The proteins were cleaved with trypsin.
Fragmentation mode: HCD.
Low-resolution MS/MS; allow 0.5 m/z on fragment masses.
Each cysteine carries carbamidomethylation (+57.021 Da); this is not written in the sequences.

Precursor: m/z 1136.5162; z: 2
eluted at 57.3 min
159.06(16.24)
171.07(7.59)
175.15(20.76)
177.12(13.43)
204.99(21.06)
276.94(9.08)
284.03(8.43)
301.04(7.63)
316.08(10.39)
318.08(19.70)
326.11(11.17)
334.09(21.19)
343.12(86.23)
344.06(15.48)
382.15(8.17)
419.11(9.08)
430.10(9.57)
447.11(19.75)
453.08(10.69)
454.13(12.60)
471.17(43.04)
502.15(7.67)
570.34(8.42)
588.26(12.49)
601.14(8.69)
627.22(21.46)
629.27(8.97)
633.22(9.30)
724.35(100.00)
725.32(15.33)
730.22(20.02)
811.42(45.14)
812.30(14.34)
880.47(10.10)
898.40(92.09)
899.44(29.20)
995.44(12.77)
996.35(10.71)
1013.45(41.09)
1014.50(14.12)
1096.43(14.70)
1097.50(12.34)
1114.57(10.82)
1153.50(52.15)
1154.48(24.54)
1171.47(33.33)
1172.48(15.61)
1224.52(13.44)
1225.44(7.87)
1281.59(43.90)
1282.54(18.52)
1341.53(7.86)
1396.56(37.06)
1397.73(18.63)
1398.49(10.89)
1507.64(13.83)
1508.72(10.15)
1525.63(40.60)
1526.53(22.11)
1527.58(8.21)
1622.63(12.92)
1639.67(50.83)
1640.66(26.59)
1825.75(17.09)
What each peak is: 159.06: immonium W, 171.07: b2, 175.15: y1, 301.04: b3-NH3, 318.08: b3, 326.11: y3-NH3, 343.12: y3, 419.11: a4, 447.11: b4, 454.13: y4-NH3, 471.17: y4, 570.34: y5, 627.22: y6, 633.22: b5, 724.35: y7, 725.32: y7 M+1, 730.22: b6-NH3, 811.42: y8, 812.30: y8 M+1, 880.47: y9-H2O, 898.40: y9, 899.44: y9 M+1, 995.44: y10, 1096.43: y11, 1097.50: y11 M+1, 1153.50: y12, 1154.48: y12 M+1, 1224.52: y13, 1225.44: y13 M+1, 1281.59: y14, 1282.54: y14 M+1, 1396.56: y15, 1397.73: y15 M+1, 1507.64: y16-H2O, 1508.72: y16-H2O M+1, 1525.63: y16, 1526.53: y16 M+1, 1622.63: y17-NH3, 1639.67: y17, 1640.66: y17 M+1, 1825.75: y18
Sequence: IGFEWNEDGAGTN(-nh3)SSPGVQPAR
Est. probability: 75%